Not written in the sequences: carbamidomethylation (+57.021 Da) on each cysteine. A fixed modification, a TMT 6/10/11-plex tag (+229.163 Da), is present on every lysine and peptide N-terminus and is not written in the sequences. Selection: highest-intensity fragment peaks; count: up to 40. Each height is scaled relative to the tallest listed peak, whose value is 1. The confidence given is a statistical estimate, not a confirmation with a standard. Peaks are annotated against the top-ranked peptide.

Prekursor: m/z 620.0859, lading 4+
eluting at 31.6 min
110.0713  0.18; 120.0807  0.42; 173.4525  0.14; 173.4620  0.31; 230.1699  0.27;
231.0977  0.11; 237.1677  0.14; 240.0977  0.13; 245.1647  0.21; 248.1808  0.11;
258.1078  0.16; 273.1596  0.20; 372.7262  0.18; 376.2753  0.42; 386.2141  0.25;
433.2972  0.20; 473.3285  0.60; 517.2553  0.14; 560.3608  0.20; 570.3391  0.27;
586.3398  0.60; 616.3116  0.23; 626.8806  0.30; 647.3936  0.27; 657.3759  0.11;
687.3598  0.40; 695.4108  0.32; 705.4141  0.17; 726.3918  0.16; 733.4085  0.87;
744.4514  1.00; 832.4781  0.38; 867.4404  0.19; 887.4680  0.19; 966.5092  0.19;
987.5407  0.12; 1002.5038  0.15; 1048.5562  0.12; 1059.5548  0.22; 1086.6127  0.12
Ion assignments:
| m/z | ion |
|---|---|
| 744.4514 | y(5) |
| 733.4085 | b(4) |
| 473.3285 | y(2) |
| 586.3398 | b(3) |
| 120.0807 | F immonium |
| 376.2753 | y(1) |
| 832.4781 | b(5) |
| 230.1699 | tag ion |
| 647.3936 | y(4) |
| 560.3608 | y(3) |
| 372.7262 | y(5)^2+ |
| 705.4141 | a(4) |
| 258.1078 | int EQ |
| 237.1677 | y(2)^2+ |
| 240.0977 | int EQ-H2O |
| 1048.5562 | b(7) |
Match: ELNFVTDSVEQELPSSPK
Match probability: 0.99
Competing matches: none in contention
PTMs: only the fixed ones
Chemical formula: C104[13C]8H179N23[15N]2O37
Monoisotopic mass: 2476.3103 Da
Precursor mass error: +1.7 ppm
Share of listed intensity explained: 55%
Backbone bonds with an ion: 9 of 17
From protein: Centrosomal protein of 76 kDa (CEP76, Q8TAP6)
Position in protein: 68-85
Organism: Homo sapiens
Residues the ladder does not order: E1-N3, T6-D7, S8-L13

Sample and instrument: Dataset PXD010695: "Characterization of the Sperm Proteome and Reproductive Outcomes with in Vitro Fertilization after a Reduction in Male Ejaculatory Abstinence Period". Species sampled: Homo sapiens. Sample details: material: sperm from semen; clinical group: normal. The sample was digested using trypsin. The mass spectrometer used was Orbitrap Fusion, with HCD as the fragmentation method.